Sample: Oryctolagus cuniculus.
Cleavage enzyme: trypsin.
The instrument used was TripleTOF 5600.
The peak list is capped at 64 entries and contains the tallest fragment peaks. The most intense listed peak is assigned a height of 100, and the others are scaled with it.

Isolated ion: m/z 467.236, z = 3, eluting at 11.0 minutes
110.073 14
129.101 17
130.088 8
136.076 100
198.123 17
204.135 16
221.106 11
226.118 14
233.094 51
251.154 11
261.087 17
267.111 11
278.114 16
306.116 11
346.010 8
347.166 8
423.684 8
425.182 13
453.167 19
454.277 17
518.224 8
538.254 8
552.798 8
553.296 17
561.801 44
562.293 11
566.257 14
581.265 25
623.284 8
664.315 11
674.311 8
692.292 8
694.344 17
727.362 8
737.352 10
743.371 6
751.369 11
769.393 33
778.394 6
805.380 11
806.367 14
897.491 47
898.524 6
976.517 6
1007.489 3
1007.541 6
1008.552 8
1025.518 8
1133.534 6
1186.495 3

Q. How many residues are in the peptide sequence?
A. Peptide length = 12 residues.

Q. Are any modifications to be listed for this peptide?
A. Nope.

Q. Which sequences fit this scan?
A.
* YNPQKGEEHLGK (99%)

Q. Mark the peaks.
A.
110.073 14 H immonium
129.101 17 y1-H2O
130.088 8 y1-NH3
136.076 100 Y immonium
198.123 17 internal PQ-CO
204.135 16 y2
221.106 11 ?
226.118 14 internal PQ
233.094 51 ?
251.154 11 ?
261.087 17 b2-NH3
267.111 11 internal EH
278.114 16 b2
306.116 11 ?
346.010 8 ?
347.166 8 a3
423.684 8 ?
425.182 13 ?
453.167 19 ?
454.277 17 y4
518.224 8 ?
538.254 8 ?
552.798 8 y10-H2O²⁺
553.296 17 y10-NH3²⁺
561.801 44 y10²⁺
562.293 11 ?
566.257 14 ?
581.265 25 ?
623.284 8 ?
664.315 11 ?
674.311 8 ?
692.292 8 ?
694.344 17 y6-H2O
727.362 8 ?
737.352 10 ?
743.371 6 ?
751.369 11 y7-H2O
769.393 33 y7
778.394 6 ?
805.380 11 ?
806.367 14 ?
897.491 47 y8
898.524 6 ?
976.517 6 ?
1007.489 3 ?
1007.541 6 y9-H2O
1008.552 8 ?
1025.518 8 y9
1133.534 6 ?
1186.495 3 ?